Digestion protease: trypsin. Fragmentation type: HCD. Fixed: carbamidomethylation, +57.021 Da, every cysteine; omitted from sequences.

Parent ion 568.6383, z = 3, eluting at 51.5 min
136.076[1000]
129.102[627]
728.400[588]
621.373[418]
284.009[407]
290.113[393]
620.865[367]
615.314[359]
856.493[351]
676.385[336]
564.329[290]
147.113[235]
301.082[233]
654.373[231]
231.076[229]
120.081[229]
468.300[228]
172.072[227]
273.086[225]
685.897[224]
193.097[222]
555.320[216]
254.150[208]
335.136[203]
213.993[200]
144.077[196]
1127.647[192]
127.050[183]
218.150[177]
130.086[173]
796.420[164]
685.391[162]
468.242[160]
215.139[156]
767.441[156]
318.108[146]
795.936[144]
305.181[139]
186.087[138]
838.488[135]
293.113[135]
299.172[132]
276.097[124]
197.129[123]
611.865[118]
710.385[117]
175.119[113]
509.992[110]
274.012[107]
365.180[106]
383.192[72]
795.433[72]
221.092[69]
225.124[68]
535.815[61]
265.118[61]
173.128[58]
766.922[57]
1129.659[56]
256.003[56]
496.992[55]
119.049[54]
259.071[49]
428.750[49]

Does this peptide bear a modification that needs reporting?
Negative.

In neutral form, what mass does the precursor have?
1702.893 Da, from (m/z − 1.00728) × 3.

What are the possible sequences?
* NGYEIGTIKLFYSAK: 99%

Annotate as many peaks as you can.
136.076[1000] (imm Y)
129.102[627] (y1-H2O)
728.400[588] (y6)
621.373[418] (n/a)
284.009[407] (n/a)
290.113[393] (n/a)
620.865[367] (y11 2+)
615.314[359] (y5)
856.493[351] (y7)
676.385[336] (y12-H2O 2+)
564.329[290] (y10 2+)
147.113[235] (y1)
301.082[233] (n/a)
654.373[231] (n/a)
231.076[229] (n/a)
120.081[229] (imm F)
468.300[228] (n/a)
172.072[227] (b2)
273.086[225] (n/a)
685.897[224] (y12 2+ iso1)
193.097[222] (internal GY-CO)
555.320[216] (y10-H2O 2+)
254.150[208] (n/a)
335.136[203] (b3)
213.993[200] (n/a)
144.077[196] (a2)
1127.647[192] (y10)
127.050[183] (n/a)
218.150[177] (y2)
130.086[173] (y1-NH3)
796.420[164] (n/a)
685.391[162] (y12 2+)
468.242[160] (y4)
215.139[156] (internal TI)
767.441[156] (n/a)
318.108[146] (b3-NH3)
795.936[144] (n/a)
305.181[139] (y3)
186.087[138] (n/a)
838.488[135] (y7-H2O)
293.113[135] (internal YE)
299.172[132] (n/a)
276.097[124] (n/a)
197.129[123] (internal TI-H2O)
611.865[118] (y11-H2O 2+)
710.385[117] (y6-H2O)
175.119[113] (n/a)
509.992[110] (n/a)
274.012[107] (n/a)
365.180[106] (n/a)
383.192[72] (n/a)
795.433[72] (y14 2+)
221.092[69] (internal GY)
225.124[68] (n/a)
535.815[61] (y9 2+)
265.118[61] (internal YE-CO)
173.128[58] (n/a)
766.922[57] (y13 2+)
1129.659[56] (n/a)
256.003[56] (n/a)
496.992[55] (n/a)
119.049[54] (n/a)
259.071[49] (n/a)
428.750[49] (y7 2+)

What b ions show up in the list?
b2 and b3.